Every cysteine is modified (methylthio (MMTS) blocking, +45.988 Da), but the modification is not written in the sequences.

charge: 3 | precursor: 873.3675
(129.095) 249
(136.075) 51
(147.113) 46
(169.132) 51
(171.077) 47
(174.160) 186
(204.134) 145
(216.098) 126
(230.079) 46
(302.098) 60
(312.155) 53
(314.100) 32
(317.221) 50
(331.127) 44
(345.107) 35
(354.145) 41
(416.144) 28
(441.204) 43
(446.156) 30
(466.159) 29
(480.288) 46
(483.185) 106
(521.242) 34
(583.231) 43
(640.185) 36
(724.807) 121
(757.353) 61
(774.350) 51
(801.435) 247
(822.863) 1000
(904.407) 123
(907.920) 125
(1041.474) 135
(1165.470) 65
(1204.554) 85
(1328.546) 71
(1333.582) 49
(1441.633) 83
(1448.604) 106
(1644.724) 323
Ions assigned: 147.11 y1 +K; 204.13 y2 +G; 317.22 y3 +L; 480.29 y4 +Y; 757.35 y6 +CQ; 904.41 y7 +F; 1041.47 y8 +H; 521.24 y8^2; 1204.55 y9 +Y; 1333.58 y10 +E; 1448.60 y11 +D; 724.81 y11^2; 774.35 y12^2 +V; 1644.72 y13 +P; 822.86 y13^2; 907.92 y15^2 +GI; 216.10 b2 +TN; 331.13 b3 +D; 446.16 b4 +D; 314.10 b3-17; 230.08 internal ND; 302.10 internal DEG; 312.16 internal PVD; 345.11 internal NDD; 416.14 internal NDEG; 441.20 internal PVDE; 136.08 Imm-Y
Possible identities:
- TNDDNDEGIPVDEYHFCQYLGK | very high, 99%
Modifications: only the fixed ones
Elemental formula: C112H160N28O41S2
Cleavages seen: 16 of 21

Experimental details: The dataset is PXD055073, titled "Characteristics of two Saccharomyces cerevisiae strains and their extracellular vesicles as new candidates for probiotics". The sample was obtained from Saccharomyces cerevisiae. The peptides result from digestion with trypsin. The mass spectrometer used for acquisition was Q Exactive.